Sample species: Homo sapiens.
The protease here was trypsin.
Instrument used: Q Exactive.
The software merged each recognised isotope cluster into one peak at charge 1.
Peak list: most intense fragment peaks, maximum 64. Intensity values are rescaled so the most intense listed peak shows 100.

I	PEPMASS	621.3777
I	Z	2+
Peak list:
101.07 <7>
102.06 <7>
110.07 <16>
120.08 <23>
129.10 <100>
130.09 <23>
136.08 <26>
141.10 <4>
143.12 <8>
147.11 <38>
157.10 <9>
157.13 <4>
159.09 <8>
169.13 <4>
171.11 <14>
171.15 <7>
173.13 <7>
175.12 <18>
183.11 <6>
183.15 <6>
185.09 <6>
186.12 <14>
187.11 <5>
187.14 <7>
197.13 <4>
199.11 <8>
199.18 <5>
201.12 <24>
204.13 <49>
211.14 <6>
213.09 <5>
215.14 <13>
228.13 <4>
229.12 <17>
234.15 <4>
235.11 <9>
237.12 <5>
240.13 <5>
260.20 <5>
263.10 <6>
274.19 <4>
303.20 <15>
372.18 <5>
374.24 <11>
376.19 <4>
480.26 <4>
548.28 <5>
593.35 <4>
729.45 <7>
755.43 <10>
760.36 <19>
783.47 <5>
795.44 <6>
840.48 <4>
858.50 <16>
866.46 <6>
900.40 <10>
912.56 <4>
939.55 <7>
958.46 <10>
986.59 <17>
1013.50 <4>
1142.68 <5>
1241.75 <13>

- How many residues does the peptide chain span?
  Peptide length = 12 residues.

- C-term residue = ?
  Lysine, symbol K.

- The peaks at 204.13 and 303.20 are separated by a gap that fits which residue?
  gap=99.07; residue=valine (V); residue mass=99.07

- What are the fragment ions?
  147.11 -> y1; 204.13 -> y2; 303.20 -> y3; 374.24 -> y4; 729.45 -> y7; 858.50 -> y8; 986.59 -> y9; 1142.68 -> y11; 157.10 -> b2; 755.43 -> b7; 939.55 -> b9; 130.09 -> y1-17; 186.12 -> y2-18; 187.11 -> y2-17; 840.48 -> y8-18; 129.10 -> a2; 1241.75 -> prec; 143.12 -> AV-28 internal; 171.11 -> AV internal; 228.13 -> AVG internal; 372.18 -> EEL internal; 102.06 -> imm(E)

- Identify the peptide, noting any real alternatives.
  VGVKEELLAVGK
How sure: almost certain

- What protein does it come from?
  Proliferation marker protein Ki-67 (MKI67, P46013), residues 1032 to 1043.